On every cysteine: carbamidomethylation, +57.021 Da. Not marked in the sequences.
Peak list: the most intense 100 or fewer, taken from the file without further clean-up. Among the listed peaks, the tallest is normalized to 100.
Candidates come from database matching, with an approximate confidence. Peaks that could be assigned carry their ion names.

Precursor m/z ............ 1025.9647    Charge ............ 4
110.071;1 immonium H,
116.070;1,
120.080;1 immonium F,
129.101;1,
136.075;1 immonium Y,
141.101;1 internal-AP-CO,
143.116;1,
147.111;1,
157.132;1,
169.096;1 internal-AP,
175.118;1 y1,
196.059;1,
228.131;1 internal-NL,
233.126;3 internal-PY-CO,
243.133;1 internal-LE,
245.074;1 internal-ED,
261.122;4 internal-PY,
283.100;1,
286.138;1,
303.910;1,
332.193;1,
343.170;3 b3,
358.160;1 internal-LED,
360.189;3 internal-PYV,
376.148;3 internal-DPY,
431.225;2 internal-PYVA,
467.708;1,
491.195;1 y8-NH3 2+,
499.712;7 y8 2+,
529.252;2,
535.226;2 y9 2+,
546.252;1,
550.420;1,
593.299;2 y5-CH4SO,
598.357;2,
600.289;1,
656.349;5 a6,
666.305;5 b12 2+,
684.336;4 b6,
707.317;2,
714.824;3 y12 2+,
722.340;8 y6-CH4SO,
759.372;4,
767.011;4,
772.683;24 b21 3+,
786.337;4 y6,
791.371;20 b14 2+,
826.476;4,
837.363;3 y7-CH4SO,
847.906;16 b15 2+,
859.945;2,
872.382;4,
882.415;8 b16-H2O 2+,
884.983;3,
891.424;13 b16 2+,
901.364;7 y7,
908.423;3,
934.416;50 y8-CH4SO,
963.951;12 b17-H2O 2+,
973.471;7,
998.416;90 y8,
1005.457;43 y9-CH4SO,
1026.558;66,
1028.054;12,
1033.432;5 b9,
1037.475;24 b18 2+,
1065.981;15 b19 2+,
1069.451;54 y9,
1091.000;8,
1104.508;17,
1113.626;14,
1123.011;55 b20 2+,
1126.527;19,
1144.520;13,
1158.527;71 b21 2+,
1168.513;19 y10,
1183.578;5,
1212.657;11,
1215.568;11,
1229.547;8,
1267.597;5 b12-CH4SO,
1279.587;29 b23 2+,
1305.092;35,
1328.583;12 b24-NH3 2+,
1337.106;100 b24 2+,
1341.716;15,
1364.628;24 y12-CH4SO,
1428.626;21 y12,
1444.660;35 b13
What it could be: {"RGEPPFSM[Oxidation]DANLLHISYEGNALEDPYVAPDESM[Oxidation]FTR": "confident"}
Modifications: oxidation on M8 and oxidation on M33
Explained intensity: 75%
Bonds covered: 20 of 35
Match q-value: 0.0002
From protein: argininosuccinate synthase (PPAR00522_LOCUS6991, A0A7S0YDN8)
Position in protein: 213-248
Precursor neutral mass: 4099.830 Da

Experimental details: Species sampled: Polytomella sp. SAG 198.80. Sample details: strain: SAG 198.80; material: cells; medium: HAP medium with acetate (1 gC/L); time: exponential growth phase. Enzymatic digestion was performed using trypsin. Acquisition instrument: Q Exactive HF.